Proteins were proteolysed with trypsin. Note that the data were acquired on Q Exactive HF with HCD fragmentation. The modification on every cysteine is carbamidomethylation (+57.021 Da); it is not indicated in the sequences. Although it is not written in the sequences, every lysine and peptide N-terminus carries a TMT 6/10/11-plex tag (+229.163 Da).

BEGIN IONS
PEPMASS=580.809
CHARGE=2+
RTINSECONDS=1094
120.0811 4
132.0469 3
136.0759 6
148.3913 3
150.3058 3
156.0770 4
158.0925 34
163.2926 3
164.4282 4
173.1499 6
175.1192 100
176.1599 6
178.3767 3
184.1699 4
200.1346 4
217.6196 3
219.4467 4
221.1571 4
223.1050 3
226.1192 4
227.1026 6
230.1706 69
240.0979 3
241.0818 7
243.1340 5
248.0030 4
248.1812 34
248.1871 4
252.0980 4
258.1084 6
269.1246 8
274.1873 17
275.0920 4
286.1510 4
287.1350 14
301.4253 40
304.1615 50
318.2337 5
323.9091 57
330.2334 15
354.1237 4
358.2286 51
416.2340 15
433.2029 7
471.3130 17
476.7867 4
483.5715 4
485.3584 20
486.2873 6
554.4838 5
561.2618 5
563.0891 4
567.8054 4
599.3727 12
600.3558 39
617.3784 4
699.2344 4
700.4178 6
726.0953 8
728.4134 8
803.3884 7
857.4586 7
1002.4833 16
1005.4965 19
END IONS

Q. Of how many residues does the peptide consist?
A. Its length is 7 residues.

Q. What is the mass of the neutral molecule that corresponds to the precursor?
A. With 1.00728 as the proton mass, (m/z − 1.00728) × 2 = 1159.603 Da.

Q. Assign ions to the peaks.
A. 158.0925 [y1-17], 175.1192 [y1], 230.1706 [cleaved tag], 240.0979 [EQ-18 internal], 243.1340 [LE internal], 258.1084 [EQ internal], 286.1510 [y2-18], 287.1350 [y2-17], 304.1615 [y2], 330.2334 [a1], 358.2286 [b1], 433.2029 [y3], 471.3130 [b2], 561.2618 [y4], 600.3558 [b3], 700.4178 [a4], 728.4134 [b4], 803.3884 [y6], 857.4586 [b5]

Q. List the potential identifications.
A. QLEQEER (prob. 0.99)

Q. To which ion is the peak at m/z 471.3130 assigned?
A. What appears at m/z 471.3130 is b2, namely the first 2 residues (QL), charge 1+.

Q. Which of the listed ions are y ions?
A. y1, y2, y3, y4 and y6.